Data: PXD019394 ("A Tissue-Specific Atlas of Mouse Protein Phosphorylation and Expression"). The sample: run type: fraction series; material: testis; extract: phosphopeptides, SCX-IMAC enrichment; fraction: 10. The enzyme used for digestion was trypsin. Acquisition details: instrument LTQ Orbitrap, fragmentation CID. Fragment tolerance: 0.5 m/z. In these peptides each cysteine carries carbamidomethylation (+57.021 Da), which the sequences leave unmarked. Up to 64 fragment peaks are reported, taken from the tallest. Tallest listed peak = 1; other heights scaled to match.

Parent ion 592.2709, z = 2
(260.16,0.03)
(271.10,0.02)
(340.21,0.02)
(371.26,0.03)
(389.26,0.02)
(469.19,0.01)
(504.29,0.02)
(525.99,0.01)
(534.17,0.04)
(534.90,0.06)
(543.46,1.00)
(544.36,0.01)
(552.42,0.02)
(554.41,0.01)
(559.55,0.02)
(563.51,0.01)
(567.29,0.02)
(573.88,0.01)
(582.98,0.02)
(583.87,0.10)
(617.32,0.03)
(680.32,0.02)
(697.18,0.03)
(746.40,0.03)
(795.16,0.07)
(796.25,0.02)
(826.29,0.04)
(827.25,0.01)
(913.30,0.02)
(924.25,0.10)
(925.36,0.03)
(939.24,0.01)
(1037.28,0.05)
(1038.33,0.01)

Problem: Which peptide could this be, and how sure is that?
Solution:
1. RNS(ph)EIDELK, probability 0.99

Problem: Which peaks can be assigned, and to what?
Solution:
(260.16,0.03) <y2>
(271.10,0.02) <unknown>
(340.21,0.02) <b3-H3PO4>
(371.26,0.03) <y3-H2O>
(389.26,0.02) <y3>
(469.19,0.01) <b4-H3PO4>
(504.29,0.02) <y4>
(525.99,0.01) <unknown>
(534.17,0.04) <unknown>
(534.90,0.06) <unknown>
(543.46,1.00) <prec-H3PO4^2>
(544.36,0.01) <unknown>
(552.42,0.02) <unknown>
(554.41,0.01) <unknown>
(559.55,0.02) <unknown>
(563.51,0.01) <unknown>
(567.29,0.02) <unknown>
(573.88,0.01) <unknown>
(582.98,0.02) <unknown>
(583.87,0.10) <unknown>
(617.32,0.03) <y5>
(680.32,0.02) <b5>
(697.18,0.03) <b6-H3PO4>
(746.40,0.03) <y6>
(795.16,0.07) <b6>
(796.25,0.02) <b6 isotope>
(826.29,0.04) <b7-H3PO4>
(827.25,0.01) <b7-H3PO4 isotope>
(913.30,0.02) <y7>
(924.25,0.10) <b7>
(925.36,0.03) <b7 isotope>
(939.24,0.01) <unknown>
(1037.28,0.05) <b8>
(1038.33,0.01) <b8 isotope>

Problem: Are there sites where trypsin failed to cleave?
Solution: 1 in total, after R1.

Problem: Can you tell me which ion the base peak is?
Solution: The m/z 543.46 peak is prec-H3PO4^2, meaning the whole peptide after loss of phosphoric acid.

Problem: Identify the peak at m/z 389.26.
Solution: The ion y3 accounts for m/z 389.26: the last 3 residues (ELK), charge 1+.